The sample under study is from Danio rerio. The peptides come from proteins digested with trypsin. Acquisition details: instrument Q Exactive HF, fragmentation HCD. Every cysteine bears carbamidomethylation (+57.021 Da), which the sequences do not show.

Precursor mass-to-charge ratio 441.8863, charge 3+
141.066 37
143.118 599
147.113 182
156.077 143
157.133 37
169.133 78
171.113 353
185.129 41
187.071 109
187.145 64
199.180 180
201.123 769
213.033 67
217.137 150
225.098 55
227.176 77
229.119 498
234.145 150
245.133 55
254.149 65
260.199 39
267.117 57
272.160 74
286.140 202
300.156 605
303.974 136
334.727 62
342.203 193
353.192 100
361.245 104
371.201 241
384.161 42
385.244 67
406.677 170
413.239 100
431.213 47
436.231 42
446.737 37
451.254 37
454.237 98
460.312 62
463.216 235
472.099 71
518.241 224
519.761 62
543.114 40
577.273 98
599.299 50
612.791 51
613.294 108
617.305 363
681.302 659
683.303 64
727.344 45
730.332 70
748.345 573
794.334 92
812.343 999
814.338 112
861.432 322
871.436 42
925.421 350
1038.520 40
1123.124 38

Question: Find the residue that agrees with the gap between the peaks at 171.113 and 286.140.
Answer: Here the gap is 115.027, a match for aspartate (D) with its residue mass of 115.027.

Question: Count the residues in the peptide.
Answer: A total of 11 residues.

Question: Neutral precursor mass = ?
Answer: A neutral mass of 1322.637 Da follows from (m/z − 1.00728) × 3.

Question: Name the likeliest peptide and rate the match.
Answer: VADLLMYM(+15.99)HSK
How sure: almost certain

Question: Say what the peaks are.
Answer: 147.113 [y1], 234.145 [y2], 371.201 [y3], 518.241 [y4], 681.302 [y5], 812.343 [y6], 406.677 [y6++], 925.421 [y7], 463.216 [y7++], 1038.520 [y8], 519.761 [y8++], 577.273 [y9++], 612.791 [y10++], 171.113 [b2], 286.140 [b3], 353.192 [y3-H2O], 454.237 [y4-CH4SO], 617.305 [y5-CH4SO], 748.345 [y6-CH4SO], 794.334 [y6-H2O], 861.432 [y7-CH4SO], 143.118 [a2], 187.071 [internal-AD], 199.180 [internal-LL-CO], 201.123 [internal-DL-CO], 217.137 [internal-LM-CO], 225.098 [internal-HS], 227.176 [internal-LL], 229.119 [internal-DL], 245.133 [internal-LM], 300.156 [internal-ADL], 342.203 [internal-DLL], 413.239 [internal-ADLL]